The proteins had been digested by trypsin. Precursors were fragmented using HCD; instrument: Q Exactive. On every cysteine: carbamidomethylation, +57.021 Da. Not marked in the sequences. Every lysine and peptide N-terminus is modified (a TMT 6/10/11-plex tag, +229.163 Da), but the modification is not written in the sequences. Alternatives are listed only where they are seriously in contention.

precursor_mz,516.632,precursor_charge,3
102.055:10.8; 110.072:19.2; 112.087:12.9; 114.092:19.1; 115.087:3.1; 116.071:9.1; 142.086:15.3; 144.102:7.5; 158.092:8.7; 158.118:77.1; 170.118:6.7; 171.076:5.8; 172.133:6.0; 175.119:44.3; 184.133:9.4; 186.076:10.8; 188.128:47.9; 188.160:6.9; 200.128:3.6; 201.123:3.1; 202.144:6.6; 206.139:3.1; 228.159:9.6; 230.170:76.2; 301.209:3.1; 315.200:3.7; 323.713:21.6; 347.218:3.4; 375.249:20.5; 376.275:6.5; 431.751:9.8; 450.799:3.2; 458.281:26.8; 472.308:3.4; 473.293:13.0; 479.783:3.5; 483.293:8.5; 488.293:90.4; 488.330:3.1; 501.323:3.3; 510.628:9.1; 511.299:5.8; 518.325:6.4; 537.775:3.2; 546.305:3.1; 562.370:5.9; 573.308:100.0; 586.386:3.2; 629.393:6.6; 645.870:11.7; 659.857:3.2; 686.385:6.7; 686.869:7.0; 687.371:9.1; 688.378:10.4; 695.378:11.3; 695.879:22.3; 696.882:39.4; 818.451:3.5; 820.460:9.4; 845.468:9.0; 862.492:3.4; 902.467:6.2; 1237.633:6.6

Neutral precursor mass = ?
The calculation (m/z − 1.00728) × 3 returns 1546.874 Da.

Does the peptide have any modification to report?
No, there is none to report.

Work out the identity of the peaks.
y1 +R 175.119
y5 862.492
y5++ 431.751
y6++ +L 488.293
b2 +VE 458.281
b3 +D 573.308
y1-NH3 158.092
y5-NH3 845.468
y6-NH3++ 479.783
parent-H2O+++ 510.628
E immonium 102.055
R-NH3 immonium 112.087
tag ion 230.170

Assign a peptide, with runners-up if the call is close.
VEDLSKDQR (prob. 95%)

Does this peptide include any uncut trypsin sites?
The enzyme failed to cut after K6, giving a count of 1.

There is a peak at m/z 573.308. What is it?
The peak at m/z 573.308 comes from b3, that is, the first 3 residues (VED), charge 1+.

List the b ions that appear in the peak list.
b2 and b3.